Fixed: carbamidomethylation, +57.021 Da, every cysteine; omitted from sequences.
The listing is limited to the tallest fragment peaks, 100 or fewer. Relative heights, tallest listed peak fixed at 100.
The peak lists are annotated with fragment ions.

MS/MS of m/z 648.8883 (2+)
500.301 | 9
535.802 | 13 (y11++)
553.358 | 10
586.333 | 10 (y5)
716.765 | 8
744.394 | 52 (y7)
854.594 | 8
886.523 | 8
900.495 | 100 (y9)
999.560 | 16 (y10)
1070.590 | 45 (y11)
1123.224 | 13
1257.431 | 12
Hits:
1. LIAVGVGTPDKAR (0.90)
Cleavages seen: 5 of 12
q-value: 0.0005
Observed mass: 1295.762 Da

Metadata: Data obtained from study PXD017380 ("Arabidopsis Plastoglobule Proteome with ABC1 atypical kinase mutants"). The sample analysed here came from Arabidopsis thaliana. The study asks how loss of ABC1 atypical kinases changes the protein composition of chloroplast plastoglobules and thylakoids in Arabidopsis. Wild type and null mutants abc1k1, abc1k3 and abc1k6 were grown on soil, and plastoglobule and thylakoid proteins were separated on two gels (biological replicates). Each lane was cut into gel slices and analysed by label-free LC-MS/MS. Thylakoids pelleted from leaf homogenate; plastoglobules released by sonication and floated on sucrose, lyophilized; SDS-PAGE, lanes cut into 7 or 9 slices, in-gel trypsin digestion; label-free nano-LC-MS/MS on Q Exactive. Recorded for this sample: strain: Col-0; time: 2.5 weeks growth; medium: soil, 16 hour photoperiod. The proteins had been digested by trypsin. Instrument | Q Exactive.